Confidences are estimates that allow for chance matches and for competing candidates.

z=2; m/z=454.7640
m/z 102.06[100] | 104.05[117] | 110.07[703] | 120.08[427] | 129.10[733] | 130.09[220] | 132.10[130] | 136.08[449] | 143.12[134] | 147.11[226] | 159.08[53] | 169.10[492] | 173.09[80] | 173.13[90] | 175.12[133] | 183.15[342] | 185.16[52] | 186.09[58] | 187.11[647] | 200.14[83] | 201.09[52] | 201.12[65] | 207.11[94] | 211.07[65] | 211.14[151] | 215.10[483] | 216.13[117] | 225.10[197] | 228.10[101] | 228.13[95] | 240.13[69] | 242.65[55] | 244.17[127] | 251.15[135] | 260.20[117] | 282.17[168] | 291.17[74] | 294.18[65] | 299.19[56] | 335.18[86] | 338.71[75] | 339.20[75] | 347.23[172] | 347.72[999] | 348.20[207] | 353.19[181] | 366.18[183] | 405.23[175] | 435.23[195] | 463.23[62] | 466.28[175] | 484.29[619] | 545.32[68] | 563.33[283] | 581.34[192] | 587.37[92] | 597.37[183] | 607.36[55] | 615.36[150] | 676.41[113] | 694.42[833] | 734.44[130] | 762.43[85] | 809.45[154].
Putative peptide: VDPLHSKL
Confidence in the match: 99%
Not ruled out: none
Mods: none
Bond coverage: 7 of 7
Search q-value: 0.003
Interpreted peaks: 110.07 immonium H | 132.10 y1+ | 183.15 internal PL-CO | 187.11 a2+ | 211.14 internal PL | 215.10 b2+ | 216.13 internal SK | 225.10 internal HS | 242.65 y4++ | 251.15 internal LH | 260.20 y2+ | 299.19 y5++ | 335.18 internal HSK-H2O | 338.71 y6-H2O++ | 339.20 y6-NH3++ | 347.23 y3+ | 347.72 y6++ | 348.20 internal PLH | 353.19 internal HSK | 405.23 y7++ | 435.23 internal PLHS | 463.23 internal DPLH | 466.28 y4-H2O+ | 484.29 y4+ | 563.33 internal PLHSK | 597.37 y5+ | 676.41 y6-H2O+ | 694.42 y6+ | 809.45 y7+

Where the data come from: The digesting enzyme was trypsin. Instrument = Q Exactive HF-X.